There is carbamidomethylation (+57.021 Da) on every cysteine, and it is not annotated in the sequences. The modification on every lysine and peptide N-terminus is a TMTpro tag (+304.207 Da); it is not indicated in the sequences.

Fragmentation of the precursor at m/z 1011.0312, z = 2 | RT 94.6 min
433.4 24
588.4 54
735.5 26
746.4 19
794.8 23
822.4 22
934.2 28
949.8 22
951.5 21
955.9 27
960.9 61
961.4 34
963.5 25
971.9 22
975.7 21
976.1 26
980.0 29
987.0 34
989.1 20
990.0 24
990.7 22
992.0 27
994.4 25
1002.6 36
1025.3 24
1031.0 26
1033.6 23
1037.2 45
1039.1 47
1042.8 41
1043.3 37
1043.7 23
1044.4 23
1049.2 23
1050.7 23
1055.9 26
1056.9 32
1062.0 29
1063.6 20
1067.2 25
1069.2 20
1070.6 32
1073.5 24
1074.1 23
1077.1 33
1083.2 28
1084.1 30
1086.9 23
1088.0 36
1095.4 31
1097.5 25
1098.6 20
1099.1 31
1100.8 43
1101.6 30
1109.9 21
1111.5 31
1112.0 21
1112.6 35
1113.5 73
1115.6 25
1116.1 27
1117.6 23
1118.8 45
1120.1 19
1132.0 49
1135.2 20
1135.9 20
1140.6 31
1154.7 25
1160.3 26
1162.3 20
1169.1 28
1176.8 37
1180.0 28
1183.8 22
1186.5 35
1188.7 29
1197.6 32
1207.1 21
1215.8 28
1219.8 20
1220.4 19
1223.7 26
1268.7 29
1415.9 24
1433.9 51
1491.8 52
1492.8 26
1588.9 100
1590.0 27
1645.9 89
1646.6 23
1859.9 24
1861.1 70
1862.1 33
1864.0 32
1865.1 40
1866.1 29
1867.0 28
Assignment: AGPPPNLFTSFPVCGR (secure, 99%)
Modified residues: only the fixed ones
Cleavages seen: 8 of 15
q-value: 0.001
Source protein: Serine protease 42, pseudo (PRSS42P, A0A1D5RB21)
Residues: 56-71
Species: Macaca mulatta
Neutral mass: 2020.048 Da
Fragment assignments: b_2 (433.4), y_5 (588.4), y_6 (735.5), y_13^2 (746.4), y_7 (822.4), b_7 (951.5), y_9 (1070.6), y_10 (1183.8), b_11 (1433.9), y_13 (1491.8), y_13 13C (1492.8), y_14 (1588.9), y_14 13C (1590.0), y_15 (1645.9)

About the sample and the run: The sample analysed here came from Macaca mulatta. Sample conditions: run type: fraction series; material: seminal fluid; mixed conditions: pre-THC, moderate THC, heavy THC and post-discontinuation samples plus pooled reference. Enzyme used for proteolysis: trypsin. Run on Orbitrap Fusion. The fragment scans are low resolution (about ±0.5 m/z).